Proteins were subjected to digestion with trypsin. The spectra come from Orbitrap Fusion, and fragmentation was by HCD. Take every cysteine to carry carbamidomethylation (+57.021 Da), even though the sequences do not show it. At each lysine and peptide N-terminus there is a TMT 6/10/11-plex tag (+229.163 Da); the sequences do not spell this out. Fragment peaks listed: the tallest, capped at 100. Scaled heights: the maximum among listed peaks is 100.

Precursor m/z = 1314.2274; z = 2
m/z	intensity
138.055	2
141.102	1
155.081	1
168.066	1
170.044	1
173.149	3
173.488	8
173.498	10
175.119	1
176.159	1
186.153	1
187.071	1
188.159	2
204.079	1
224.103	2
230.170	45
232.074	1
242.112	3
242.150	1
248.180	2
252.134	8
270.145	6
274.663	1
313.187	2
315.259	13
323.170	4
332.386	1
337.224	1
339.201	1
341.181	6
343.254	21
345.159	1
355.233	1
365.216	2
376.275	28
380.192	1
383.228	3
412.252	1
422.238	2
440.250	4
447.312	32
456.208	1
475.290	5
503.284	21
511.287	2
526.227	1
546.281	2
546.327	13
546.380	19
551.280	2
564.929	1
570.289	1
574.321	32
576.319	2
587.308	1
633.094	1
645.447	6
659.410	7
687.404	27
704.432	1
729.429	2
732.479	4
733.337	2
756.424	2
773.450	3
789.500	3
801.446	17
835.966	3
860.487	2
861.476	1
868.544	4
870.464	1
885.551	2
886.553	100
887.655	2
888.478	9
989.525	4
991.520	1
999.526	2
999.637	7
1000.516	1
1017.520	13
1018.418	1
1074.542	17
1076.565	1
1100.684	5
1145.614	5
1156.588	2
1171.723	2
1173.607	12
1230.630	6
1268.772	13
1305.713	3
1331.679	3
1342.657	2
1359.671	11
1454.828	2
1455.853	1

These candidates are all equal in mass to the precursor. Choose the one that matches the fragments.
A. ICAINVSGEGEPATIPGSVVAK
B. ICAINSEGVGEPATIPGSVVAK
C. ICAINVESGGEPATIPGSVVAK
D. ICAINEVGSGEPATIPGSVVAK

Choice B (ICAINSEGVGEPATIPGSVVAK). Matches among the b and y ions: 20 for A, 23 for B, 21 for C and 20 for D.

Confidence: near certain
Fragment matches: 155.081: int PG, 187.071: int EG, 204.079: int CA-CO, 224.103: int PGS-H2O, 230.170: whole tag, 232.074: int CA, 242.112: int PGS, 252.134: int PAT-H2O, 270.145: int PAT, 315.259: a1, 341.181: int PGSV, 343.254: b1, 345.159: int CAI, 376.275: y1, 383.228: int PATI, 440.250: int PGSVV, 447.312: y2, 475.290: a2, 503.284: b2, 511.287: int PGSVVA, 546.327: a3, 546.380: y3, 574.321: b3, 645.447: y4, 659.410: a4, 687.404: b4, 732.479: y5, 773.450: a5, 789.500: y6, 801.446: b5, 860.487: a6, 861.476: y16-H2O(2+), 868.544: y7-H2O, 870.464: b6-H2O, 886.553: y7, 888.478: b6, 989.525: a7, 999.637: y8, 1017.520: b7, 1074.542: b8, 1100.684: y9, 1145.614: a9, 1156.588: b9-NH3, 1171.723: y10, 1173.607: b9, 1230.630: b10, 1268.772: y11, 1305.713: p-NH3(2+), 1331.679: a11, 1342.657: b11-NH3, 1359.671: b11, 1454.828: y13